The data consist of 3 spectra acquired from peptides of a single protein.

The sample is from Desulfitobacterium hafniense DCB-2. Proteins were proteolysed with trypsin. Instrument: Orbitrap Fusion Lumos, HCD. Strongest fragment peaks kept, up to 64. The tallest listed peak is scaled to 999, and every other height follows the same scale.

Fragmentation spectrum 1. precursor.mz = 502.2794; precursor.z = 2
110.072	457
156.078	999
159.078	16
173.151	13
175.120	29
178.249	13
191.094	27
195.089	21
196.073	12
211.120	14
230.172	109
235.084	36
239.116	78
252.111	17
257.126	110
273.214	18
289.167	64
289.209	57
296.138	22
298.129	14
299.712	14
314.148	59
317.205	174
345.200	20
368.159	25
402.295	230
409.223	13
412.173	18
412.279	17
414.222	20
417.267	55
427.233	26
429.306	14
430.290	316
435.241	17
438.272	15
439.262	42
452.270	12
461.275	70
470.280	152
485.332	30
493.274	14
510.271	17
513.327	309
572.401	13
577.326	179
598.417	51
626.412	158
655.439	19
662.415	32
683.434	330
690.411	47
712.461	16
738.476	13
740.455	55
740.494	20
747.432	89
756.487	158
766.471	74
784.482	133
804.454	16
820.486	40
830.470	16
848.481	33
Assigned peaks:
ion	m/z
y(1)	156.078
y(2)	257.126
y(3)	314.148
y(4)	427.233
b(1)	317.205
b(2)	430.290
b(3)	577.326
b(4)	690.411
b(5)	747.432
b(6)	848.481
y(2)-H2O	239.116
y(3)-H2O	296.138
y(4)-H2O	409.223
y(5)-CH4SO	510.271
b(2)-H2O	412.279
b(3)-CH4SO	513.327
b(4)-CH4SO	626.412
b(5)-CH4SO	683.434
b(6)-CH4SO	784.482
b(6)-H2O	830.470
a(1)	289.209
a(2)	402.295
a(4)	662.415
a(6)	820.486
parent-CH4SO++	470.280
parent-H2O++	493.274
int. GT	159.078
immonium H	110.072
tag ion	230.172
Possible identities:
- [TMT6plex]-SIM[Oxidation]LGTH: 99%

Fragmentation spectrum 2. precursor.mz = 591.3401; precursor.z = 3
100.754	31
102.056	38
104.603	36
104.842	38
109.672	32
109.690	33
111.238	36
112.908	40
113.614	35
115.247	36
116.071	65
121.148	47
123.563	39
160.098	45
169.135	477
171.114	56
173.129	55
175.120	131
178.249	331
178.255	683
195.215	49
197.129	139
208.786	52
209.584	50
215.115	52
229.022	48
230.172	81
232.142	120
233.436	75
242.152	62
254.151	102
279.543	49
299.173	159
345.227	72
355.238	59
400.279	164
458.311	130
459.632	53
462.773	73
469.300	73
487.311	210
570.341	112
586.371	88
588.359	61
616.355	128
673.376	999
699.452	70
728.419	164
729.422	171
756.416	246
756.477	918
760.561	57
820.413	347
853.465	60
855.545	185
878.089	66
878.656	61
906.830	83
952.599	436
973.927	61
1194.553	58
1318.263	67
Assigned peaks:
ion	m/z
y(1)	175.120
y(2)	232.142
y(3)	345.227
y(4)	458.311
y(5)	586.371
y(6)	699.452
y(7)	756.477
y(8)	855.545
y(9)	952.599
b(2)	400.279
b(3)	487.311
b(4)	616.355
b(5)	673.376
b(6)	820.413
y(2)-NH3	215.115
b(3)-H2O	469.300
b(6)-CH4SO	756.416
b(7)-CH4SO	853.465
a(4)	588.359
int. PV-CO	169.135
int. GL	171.114
int. PV	197.129
int. LQ	242.152
int. PVG	254.151
int. GLQ	299.173
int. LQL	355.238
immonium E	102.056
tag ion	230.172
Possible identities:
- [TMT6plex]-GLSEGM[Oxidation]PVGLQLIGR: 99%

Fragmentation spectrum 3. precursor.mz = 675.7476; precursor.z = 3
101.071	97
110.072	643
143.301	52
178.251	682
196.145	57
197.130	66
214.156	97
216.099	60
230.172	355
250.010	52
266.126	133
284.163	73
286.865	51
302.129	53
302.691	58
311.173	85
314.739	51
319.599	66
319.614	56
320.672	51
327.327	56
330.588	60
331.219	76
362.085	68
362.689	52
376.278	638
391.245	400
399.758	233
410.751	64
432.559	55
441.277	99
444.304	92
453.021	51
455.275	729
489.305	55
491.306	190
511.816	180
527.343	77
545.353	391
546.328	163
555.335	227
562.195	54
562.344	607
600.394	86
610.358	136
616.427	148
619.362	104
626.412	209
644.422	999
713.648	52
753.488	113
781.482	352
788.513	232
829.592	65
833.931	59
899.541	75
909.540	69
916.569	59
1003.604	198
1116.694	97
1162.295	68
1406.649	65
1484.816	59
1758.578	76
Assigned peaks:
ion	m/z
y(1)	376.278
y(2)	491.306
y(3)	562.344
y(5)	788.513
y(6)	916.569
y(7)	1003.604
y(8)	1116.694
b(1)	331.219
b(2)	444.304
b(3)	545.353
b(4)	644.422
b(5)	781.482
b(5)++	391.245
b(6)	909.540
b(6)++	455.275
b(7)++	511.816
b(8)++	555.335
b(9)++	619.362
y(6)-NH3	899.541
b(3)-H2O	527.343
b(4)-H2O	626.412
b(8)-H2O++	546.328
b(9)-H2O++	610.358
a(4)	616.427
a(5)	753.488
int. SQ	216.099
int. HQ	266.126
immonium Q	101.071
immonium H	110.072
tag ion	230.172
Possible identities:
- [TMT6plex]-TLTVHQLSQLLADK[TMT6plex]: 99%

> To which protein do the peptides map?
Glutamyl-tRNA(Gln) amidotransferase subunit A (gatA, B8FXM3).

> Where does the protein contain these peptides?
TLTVHQLSQLLADK (5-18), SIMLGTH (360-366), GLSEGMPVGLQLIGR (446-460).

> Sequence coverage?
They cover 7% of the protein, 36 of its 491 residues.